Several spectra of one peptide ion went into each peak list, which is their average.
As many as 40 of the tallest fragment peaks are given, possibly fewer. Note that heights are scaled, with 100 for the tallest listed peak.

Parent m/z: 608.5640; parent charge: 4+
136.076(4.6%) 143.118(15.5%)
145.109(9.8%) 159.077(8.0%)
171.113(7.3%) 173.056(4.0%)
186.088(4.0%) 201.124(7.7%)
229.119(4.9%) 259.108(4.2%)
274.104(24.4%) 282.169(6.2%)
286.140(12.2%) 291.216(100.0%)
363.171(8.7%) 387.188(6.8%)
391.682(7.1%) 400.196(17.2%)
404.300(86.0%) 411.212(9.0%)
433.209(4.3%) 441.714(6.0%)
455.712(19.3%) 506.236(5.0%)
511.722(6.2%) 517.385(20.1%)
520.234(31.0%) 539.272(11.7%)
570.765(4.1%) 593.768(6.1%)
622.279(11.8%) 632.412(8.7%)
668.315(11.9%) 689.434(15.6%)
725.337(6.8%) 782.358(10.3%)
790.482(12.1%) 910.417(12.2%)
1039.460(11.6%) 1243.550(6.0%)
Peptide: (+144.10)-HEQEGGQEFGIDGITGDIIK(+144.10) - 99%
Mods: an iTRAQ 4-plex tag on the N-terminus and an iTRAQ 4-plex tag on K20; Bond coverage: 16 of 19
Marked peaks:
136.076(4.6%) [none] 143.118(15.5%) [internal-GI-CO]
145.109(9.8%) [whole tag] 159.077(8.0%) [internal-TG]
171.113(7.3%) [internal-GI] 173.056(4.0%) [internal-DG]
186.088(4.0%) [internal-GQ] 201.124(7.7%) [internal-ID-CO]
229.119(4.9%) [internal-ID] 259.108(4.2%) [none]
274.104(24.4%) [internal-TGD] 282.169(6.2%) [b1]
286.140(12.2%) [internal-GID] 291.216(100.0%) [y1]
363.171(8.7%) [b5²⁺] 387.188(6.8%) [internal-DGIT]
391.682(7.1%) [b6²⁺] 400.196(17.2%) [none]
404.300(86.0%) [y2] 411.212(9.0%) [b2]
433.209(4.3%) [internal-FGID] 441.714(6.0%) [none]
455.712(19.3%) [b7²⁺] 506.236(5.0%) [none]
511.722(6.2%) [b8-NH3²⁺] 517.385(20.1%) [y3]
520.234(31.0%) [b8²⁺] 539.272(11.7%) [b3]
570.765(4.1%) [none] 593.768(6.1%) [b9²⁺]
622.279(11.8%) [b10²⁺] 632.412(8.7%) [y4]
668.315(11.9%) [b4] 689.434(15.6%) [y5]
725.337(6.8%) [b5] 782.358(10.3%) [b6]
790.482(12.1%) [y6] 910.417(12.2%) [b7]
1039.460(11.6%) [b8] 1243.550(6.0%) [b10]

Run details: The biological source of the sample is Plasmodium falciparum. The technique used to fragment the peptides was HCD.